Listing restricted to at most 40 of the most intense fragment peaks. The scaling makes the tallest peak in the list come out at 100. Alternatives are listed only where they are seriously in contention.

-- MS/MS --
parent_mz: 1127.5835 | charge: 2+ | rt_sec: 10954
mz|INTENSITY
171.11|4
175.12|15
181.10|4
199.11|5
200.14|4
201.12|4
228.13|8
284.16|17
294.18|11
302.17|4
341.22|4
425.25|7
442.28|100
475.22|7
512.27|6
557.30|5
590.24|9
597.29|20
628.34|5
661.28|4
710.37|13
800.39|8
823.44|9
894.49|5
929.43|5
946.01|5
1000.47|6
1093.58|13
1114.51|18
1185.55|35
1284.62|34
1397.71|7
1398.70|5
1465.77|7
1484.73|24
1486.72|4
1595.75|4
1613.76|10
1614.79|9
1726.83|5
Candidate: KAPTFEDASTIAQAIISTDFK
Match confidence: probable, 90%
Mods: none
Elemental formula: C101H160N24O34
Theoretical neutral mass: 2253.1529 Da
Precursor mass error: -0.2 ppm
Backbone bonds with an ion: 8 of 20
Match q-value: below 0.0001
Source protein: F-ATPase gamma subunit (G4LVB6)
Residues: 154-174
Organism: Schistosoma mansoni
Fragment matches:
200.14  b2
294.18  y2
597.29  y5
710.37  y6
823.44  y7
894.49  y8
929.43  b9-H2O
1093.58  y10
1465.77  y14

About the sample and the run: The sample under study is from Schistosoma mansoni. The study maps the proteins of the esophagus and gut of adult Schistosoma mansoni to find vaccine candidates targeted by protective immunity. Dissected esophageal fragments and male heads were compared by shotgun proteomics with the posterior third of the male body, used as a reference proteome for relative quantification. Conditions of this sample: material: male head; time: adult, 45 days after mouse infection; sex: male. Protease for the digest: trypsin.